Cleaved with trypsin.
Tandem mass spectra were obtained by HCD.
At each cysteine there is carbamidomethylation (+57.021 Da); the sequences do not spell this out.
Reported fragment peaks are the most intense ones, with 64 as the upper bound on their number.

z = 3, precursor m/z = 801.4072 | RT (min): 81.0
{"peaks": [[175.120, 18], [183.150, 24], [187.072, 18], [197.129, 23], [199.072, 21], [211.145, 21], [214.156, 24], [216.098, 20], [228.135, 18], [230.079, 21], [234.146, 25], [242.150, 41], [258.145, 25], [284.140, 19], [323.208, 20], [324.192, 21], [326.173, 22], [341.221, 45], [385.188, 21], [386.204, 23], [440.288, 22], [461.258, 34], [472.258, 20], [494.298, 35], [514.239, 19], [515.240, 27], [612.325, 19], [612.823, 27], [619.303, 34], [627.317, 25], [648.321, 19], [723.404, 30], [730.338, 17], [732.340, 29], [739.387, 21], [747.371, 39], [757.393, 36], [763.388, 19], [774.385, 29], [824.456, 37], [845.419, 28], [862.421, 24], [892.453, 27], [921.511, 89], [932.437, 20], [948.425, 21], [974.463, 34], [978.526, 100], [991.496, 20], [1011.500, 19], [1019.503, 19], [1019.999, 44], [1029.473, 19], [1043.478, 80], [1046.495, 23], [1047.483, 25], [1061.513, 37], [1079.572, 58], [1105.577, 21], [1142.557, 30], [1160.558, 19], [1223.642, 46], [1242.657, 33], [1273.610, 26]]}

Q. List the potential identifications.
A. {"LPWTEFAESVYTGPTTQFLSK": "99%"}

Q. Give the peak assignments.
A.
- a2, 183.150
- b2, 211.145
- y2, 234.146
- int(PW), 284.140
- int(PWT), 385.188
- y8²⁺, 461.258
- y4, 494.298
- y11-H2O²⁺, 612.823
- b5, 627.317
- y6, 723.404
- int(PWTEFA), 732.340
- b6, 774.385
- y7, 824.456
- b7, 845.419
- y8, 921.511
- b8, 974.463
- y9, 978.526
- b9-H2O, 1043.478
- b9, 1061.513
- y10, 1079.572
- b10-H2O, 1142.557
- b10, 1160.558
- y11, 1242.657